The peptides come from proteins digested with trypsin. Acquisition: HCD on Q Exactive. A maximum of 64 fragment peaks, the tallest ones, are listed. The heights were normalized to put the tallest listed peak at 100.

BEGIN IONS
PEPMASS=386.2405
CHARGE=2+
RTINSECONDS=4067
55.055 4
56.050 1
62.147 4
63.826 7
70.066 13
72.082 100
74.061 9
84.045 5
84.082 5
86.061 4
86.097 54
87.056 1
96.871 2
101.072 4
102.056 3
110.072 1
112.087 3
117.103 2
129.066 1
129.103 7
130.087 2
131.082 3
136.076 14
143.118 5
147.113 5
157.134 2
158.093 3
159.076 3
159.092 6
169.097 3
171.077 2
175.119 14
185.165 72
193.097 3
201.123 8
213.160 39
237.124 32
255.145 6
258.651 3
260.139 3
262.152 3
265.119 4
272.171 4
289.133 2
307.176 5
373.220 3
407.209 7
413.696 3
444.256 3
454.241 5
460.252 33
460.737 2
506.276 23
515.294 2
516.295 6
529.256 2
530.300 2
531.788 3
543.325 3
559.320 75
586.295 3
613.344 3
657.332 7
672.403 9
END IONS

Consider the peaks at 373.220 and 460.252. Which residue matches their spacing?
That is a gap of 87.032, so it matches serine (S) (residue mass 87.032).

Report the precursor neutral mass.
From (m/z − 1.00728) × 2 we get 770.466 Da.

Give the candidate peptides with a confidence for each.
VLVSTPR
Assignment confidence: confident

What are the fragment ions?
{"P immonium": 70.066, "V immonium": 72.082, "T immonium": 74.061, "L/I immonium": 86.097, "R-NH3 immonium": 112.087, "y1-NH3": 158.093, "y1": 175.119, "a2": 185.165, "b2": 213.160, "y2-NH3": 255.145, "y2": 272.171, "y3": 373.220, "y4": 460.252, "y5": 559.320, "y6": 672.403}

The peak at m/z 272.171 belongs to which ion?
m/z 272.171 = y2; the last 2 residues (PR), charge 1+.

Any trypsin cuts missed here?
None present.